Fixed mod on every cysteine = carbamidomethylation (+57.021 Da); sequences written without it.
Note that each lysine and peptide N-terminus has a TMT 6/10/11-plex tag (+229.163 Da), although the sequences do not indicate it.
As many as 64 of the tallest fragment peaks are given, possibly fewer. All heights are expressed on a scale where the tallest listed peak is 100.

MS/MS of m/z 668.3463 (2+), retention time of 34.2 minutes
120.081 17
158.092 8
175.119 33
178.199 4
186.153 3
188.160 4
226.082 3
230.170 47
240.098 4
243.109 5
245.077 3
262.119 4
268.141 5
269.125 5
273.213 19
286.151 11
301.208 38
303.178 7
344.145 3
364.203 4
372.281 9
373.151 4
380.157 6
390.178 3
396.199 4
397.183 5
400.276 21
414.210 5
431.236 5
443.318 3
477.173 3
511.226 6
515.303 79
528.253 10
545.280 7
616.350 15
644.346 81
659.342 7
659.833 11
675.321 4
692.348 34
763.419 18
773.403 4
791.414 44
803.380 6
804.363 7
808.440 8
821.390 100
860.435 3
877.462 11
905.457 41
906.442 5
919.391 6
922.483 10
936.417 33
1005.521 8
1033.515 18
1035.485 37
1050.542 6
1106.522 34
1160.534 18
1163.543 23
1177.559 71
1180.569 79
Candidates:
1. AVDEFNQQR [99%]
Mass error: -0.1 ppm; Intensity explained: 72%; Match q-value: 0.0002; From protein: Aldehyde oxidase 3 (Aox3, G3X982); Taxon: Mus musculus; Observed mass: 1334.678 Da
Fragment matches:
F immonium	120.081
y1-NH3	158.092
y1	175.119
tag ion	230.170
int. NQ	243.109
int. DE	245.077
int. FN	262.119
a1	273.213
y2-NH3	286.151
b1	301.208
y2	303.178
int. VDE	344.145
a2	372.281
int. FNQ	390.178
b2	400.276
y3-NH3	414.210
y3	431.236
b3	515.303
y4-NH3	528.253
y4	545.280
a4	616.350
b4	644.346
parent-H2O++	659.342
parent-NH3++	659.833
y5-NH3	675.321
y5	692.348
a5	763.419
b5-H2O	773.403
b5	791.414
y6-H2O	803.380
y6-NH3	804.363
y6	821.390
a6	877.462
b6	905.457
y7-NH3	919.391
y7	936.417
a7	1005.521
b7	1033.515
y8	1035.485

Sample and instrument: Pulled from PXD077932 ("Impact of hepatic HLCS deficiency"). Biological source: Mus musculus. The sample: run type: fraction series; material: liver; genotype: Hlcs floxed; time: 24 h fasted; tmt mix: eGFP-injected control and iCre-injected Hlcs liver knockout; fraction: 10. Proteins were cut into peptides with trypsin. Run on Orbitrap Fusion Lumos, fragmented with HCD.